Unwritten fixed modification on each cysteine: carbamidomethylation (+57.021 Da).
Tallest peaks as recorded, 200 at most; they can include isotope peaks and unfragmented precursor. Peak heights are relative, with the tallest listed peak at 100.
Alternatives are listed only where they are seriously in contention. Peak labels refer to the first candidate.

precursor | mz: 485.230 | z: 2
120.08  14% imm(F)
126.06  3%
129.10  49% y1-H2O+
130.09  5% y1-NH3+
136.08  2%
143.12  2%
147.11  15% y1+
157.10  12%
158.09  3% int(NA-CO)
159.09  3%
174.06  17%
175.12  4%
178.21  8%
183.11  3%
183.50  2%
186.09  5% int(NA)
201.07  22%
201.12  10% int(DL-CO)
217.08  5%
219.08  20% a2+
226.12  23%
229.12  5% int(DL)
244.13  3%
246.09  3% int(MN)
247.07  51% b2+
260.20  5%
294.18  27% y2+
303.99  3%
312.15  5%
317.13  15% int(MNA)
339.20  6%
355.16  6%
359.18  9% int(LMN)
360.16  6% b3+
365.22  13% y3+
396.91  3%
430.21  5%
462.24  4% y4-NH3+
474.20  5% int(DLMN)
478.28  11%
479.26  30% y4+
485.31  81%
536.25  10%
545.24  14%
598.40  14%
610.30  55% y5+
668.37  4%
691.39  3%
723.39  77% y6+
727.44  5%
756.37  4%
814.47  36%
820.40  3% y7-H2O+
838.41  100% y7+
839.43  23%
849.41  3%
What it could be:
1. MDLMNAFK [99%]
Modifications: none
Formula: C42H68N10O12S2
Monoisotopic mass: 968.4460 Da
Backbone bonds with an ion: 7 of 7
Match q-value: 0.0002

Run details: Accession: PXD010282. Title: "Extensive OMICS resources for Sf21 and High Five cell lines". Species in the dataset: Spodoptera frugiperda and Trichoplusia ni. Recorded for this sample: strain: High Five; material: cells; extract: tryptic peptides, high pH reversed-phase prefractionated; method: MaxQuant Andromeda peak list, HCD FTMS. Proteolytic enzyme: trypsin. Fragment m/z values are singly charged equivalents where a charge could be assigned, and as recorded otherwise.